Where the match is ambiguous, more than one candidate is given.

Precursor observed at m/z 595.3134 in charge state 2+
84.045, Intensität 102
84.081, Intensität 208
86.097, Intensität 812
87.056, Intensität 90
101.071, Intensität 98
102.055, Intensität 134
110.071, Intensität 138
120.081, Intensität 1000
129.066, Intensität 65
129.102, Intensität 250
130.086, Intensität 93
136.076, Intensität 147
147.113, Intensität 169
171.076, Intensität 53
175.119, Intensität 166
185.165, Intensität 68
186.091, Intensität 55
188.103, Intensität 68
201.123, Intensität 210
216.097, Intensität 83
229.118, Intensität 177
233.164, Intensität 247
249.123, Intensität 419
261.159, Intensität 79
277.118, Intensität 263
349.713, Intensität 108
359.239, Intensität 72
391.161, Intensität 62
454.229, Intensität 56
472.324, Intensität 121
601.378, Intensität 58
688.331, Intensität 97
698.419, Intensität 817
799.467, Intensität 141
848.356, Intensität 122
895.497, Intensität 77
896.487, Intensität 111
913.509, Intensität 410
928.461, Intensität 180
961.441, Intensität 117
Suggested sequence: FENTPEIAIR
Confidence in the match: 0.99
Modifications: none
Precursor mass error: -1.4 ppm
Matched intensity: 65%
Backbone bonds with an ion: 6 of 9
Protein match: Plexin-D1 (Plxnd1, Q3UH93)
Measured neutral mass: 1188.612 Da
Order taken from the database: F1-E2, P5-E6, A8-I9
Peak assignments:
- E-18 immonium, 84.045
- L/I immonium, 86.097
- N immonium, 87.056
- E immonium, 102.055
- F immonium, 120.081
- y1, 175.119
- int NT-28, 188.103
- int NT, 216.097
- a2, 249.123
- b2, 277.118
- y6^2+, 349.713
- y3, 359.239
- b3, 391.161
- y4, 472.324
- y6, 698.419
- y7, 799.467
- y8-18, 895.497
- y8-17, 896.487
- y8, 913.509
Likely interfering peptide: VELC(cam)SFSGYK/2 at m/z 595.28, with y1 147.113, b2 229.118, y4 454.229, y6 688.331, y7 848.356, y8 961.441

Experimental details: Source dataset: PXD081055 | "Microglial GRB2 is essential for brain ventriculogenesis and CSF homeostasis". The sample under study is from Mus musculus. Experimental condition: material: whole brain; genotype: wild type (Grb2 fl/fl control). Cleavage enzyme: trypsin. Acquisition details: instrument Q Exactive Plus, fragmentation HCD.